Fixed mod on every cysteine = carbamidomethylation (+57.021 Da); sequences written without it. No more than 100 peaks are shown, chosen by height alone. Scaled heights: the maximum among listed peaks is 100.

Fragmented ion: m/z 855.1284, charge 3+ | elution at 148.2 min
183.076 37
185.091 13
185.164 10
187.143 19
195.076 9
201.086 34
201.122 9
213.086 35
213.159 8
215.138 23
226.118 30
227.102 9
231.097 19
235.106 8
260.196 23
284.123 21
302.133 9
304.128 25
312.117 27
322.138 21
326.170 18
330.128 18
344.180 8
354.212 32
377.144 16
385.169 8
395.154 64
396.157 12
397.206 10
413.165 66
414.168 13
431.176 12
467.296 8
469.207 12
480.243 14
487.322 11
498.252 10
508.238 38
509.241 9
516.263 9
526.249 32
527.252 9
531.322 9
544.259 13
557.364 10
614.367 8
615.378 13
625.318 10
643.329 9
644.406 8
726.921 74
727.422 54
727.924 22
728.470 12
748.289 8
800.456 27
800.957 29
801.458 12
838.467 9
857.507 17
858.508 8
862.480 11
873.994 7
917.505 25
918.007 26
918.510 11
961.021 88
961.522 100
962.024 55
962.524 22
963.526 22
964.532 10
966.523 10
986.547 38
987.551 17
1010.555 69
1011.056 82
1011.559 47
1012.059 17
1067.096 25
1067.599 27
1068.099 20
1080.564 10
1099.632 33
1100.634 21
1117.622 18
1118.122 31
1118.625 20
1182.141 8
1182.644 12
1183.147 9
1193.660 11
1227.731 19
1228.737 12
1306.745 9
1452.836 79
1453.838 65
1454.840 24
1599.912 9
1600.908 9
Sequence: EAETLVSSFFPQKIEELQNLLK
Certainty: very high
Next best: none
Modifications: none
Calculated mass: 2562.3581 Da
Mass error: +2.0 ppm
Intensity explained: 84%
Backbone bonds with an ion: 18 of 21
Species: Sparus aurata
Stretches of unproven order: E1-A2, P11-Q12, L21-K22
Peak assignments: 961.52 [y16^2+ 13C], 961.02 [y16^2+], 1011.06 [y17^2+ 13C], 1452.84 [y12], 726.92 [y12^2+], 1010.56 [y17^2+], 413.17 [b4-18], 1453.84 [y12 13C], 962.02 [y16^2+ 13C2], 727.42 [y12^2+ 13C], 1011.56 [y17^2+ 13C2], 986.55 [y8], 183.08 [b2-18], 213.09 [int(ET-18)], 201.09 [b2], 1099.63 [y9], 354.21 [int(PQK)], 526.25 [b5-18], 1118.12 [y19^2+ 13C], 226.12 [int(PQ)], 800.96 [y13^2+ 13C], 800.46 [y13^2+], 1067.60 [y18^2+ 13C], 312.12 [b3-18], 918.01 [y15^2+ 13C], 304.13 [int(SSF-18)], 1067.10 [y18^2+], 917.51 [y15^2+], 1454.84 [y12 13C2], 260.20 [y2], 215.14 [int(TL)], 727.92 [y12^2+ 13C2], 962.52 [y16^2+ 13C3], 1100.63 [y9 13C], 322.14 [int(SSF)], 1068.10 [y18^2+ 13C2], 1118.63 [y19^2+ 13C2], 231.10 [int(ET)], 1227.73 [y10], 187.14 [y3^2+], 330.13 [b3], 1117.62 [y19^2+], 326.17 [int(ETL-18)], 987.55 [y8 13C], 857.51 [y7], 1012.06 [y17^2+ 13C3], 544.26 [b5], 414.17 [b4-18 13C], 615.38 [y5], 431.18 [b4], 1182.64 [y20^2+ 13C], 728.47 [y6], 801.46 [y13^2+ 13C2], 1228.74 [y10 13C], 469.21 [int(SSFF)], 918.51 [y15^2+ 13C2], 487.32 [y4], 625.32 [b6-18], 185.16 [int(LV-28)], 1599.91 [y13], 302.13 [a3], 516.26 [a5], 527.25 [b5-18 13C], 1183.15 [y20^2+ 13C2], 643.33 [b6], 1600.91 [y13 13C], 858.51 [y7 13C], 1182.14 [y20^2+], 614.37 [y10^2+], 235.11 [int(SF)], 213.16 [int(LV)], 344.18 [int(ETL)], 467.30 [int(PQKI)], 873.99 [y14^2+]

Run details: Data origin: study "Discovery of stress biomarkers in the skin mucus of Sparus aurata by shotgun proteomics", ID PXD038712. Source organism: Sparus aurata. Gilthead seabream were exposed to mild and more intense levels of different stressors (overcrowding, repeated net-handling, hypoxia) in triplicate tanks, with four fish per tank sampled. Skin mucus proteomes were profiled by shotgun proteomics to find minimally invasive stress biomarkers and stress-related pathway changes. The sample: material: skin mucus; treatment: hypoxia. Proteolysis: trypsin. Analysis was carried out on Q Exactive.